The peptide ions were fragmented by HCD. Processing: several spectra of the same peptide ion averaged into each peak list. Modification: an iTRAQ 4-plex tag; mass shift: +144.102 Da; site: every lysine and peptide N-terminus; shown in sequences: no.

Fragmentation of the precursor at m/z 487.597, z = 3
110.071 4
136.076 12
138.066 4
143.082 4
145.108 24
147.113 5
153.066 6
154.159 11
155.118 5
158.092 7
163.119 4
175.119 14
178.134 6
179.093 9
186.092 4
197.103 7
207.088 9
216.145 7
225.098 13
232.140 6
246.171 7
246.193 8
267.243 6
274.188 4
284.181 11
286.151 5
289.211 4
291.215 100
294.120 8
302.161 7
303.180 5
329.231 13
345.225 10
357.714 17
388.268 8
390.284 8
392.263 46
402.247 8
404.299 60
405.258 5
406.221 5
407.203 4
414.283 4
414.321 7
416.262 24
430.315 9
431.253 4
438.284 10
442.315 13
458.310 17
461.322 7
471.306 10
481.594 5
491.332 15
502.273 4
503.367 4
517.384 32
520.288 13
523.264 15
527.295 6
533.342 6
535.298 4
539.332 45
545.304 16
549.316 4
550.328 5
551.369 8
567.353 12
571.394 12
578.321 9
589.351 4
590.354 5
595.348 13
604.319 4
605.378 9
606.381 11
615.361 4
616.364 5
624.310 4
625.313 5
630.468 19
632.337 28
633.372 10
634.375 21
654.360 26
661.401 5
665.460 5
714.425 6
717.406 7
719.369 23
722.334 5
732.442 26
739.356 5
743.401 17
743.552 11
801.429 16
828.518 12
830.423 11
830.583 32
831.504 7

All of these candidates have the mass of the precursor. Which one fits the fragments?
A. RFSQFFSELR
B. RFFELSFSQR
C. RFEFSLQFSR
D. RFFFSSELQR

Choose D, RFFFSSELQR.

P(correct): 99%
Fragment assignments: tag ion = 145.108 | y(1)-NH3 = 158.092 | y(1) = 175.119 | y(2)-NH3 = 286.151 | y(2) = 303.180 | b(5)-H2O^2+ = 406.221 | y(3) = 416.262 | b(2)-NH3 = 431.253 | precursor-H2O^3+ = 481.594 | b(7)^2+ = 523.264 | y(4)-H2O = 527.295 | y(4) = 545.304 | a(3) = 567.353 | b(3)-NH3 = 578.321 | b(3) = 595.348 | y(5) = 632.337 | y(6) = 719.369